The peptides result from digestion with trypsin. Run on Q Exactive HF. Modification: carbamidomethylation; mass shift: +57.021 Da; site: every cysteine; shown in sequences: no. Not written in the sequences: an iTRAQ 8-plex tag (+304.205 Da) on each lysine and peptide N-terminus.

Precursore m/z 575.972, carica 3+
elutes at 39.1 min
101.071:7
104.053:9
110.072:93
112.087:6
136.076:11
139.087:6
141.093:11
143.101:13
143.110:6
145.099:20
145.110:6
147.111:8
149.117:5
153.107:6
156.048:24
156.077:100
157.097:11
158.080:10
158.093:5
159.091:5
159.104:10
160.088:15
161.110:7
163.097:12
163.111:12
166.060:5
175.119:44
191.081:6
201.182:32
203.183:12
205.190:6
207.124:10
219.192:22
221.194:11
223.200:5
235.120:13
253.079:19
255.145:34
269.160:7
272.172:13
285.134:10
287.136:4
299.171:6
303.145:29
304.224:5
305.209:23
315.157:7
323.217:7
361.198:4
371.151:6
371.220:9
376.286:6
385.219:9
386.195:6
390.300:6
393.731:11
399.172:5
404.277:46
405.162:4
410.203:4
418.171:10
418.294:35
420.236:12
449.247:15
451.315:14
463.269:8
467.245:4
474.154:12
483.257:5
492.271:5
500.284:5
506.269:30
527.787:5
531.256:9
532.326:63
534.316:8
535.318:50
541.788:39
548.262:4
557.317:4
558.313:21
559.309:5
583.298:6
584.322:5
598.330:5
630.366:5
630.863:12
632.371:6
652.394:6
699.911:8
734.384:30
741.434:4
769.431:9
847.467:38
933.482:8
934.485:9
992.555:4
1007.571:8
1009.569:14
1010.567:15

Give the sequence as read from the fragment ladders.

The precursor, m/z 575.972 with charge state 3+, has neutral mass 1724.894 Da.

y series | from C-terminus | start H2O + H+ (19.018):
y1 156.077: +137.059 = H
y2 303.145: +147.068 = F
y3 418.171: +115.026 = D
y4 531.256: +113.085 = L/I
End of the y ladder to MH+: 1194.65 = a gap (residues unknown)

b ladder (N-terminus first), start = proton (1.007):
b1 404.277: +403.270 = V with the terminal +304.21
b2 535.318: +131.041 = M
b3 632.371: +97.053 = P
b4 769.431: +137.060 = H

Joining the ladders at b 769.431 and y 531.256: 426.22 = a gap (residues unknown)

Reading, N- to C-terminus: VMPH<426.22>LDFH (unresolved stretches are given as masses). Mass does not tell L from I, so L stands for either.

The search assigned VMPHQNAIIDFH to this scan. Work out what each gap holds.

426.22 Da is QNAI, whose residues add up to 426.223.
Its calculated mass is 1724.898 Da, and the precursor gives 1724.894.

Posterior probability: 99%
Fragment assignments: {"156.077": "y1", "303.145": "y2", "418.171": "y3", "531.256": "y4", "404.277": "b1", "535.318": "b2", "632.371": "b3", "769.431": "b4", "385.219": "b4^2", "449.247": "b5^2", "506.269": "b6^2", "541.788": "b7^2", "598.330": "b8^2", "285.134": "y2-H2O", "376.286": "a1", "741.434": "a4", "299.171": "int(NAI)", "101.071": "Q immonium", "104.053": "M immonium", "110.072": "H immonium"}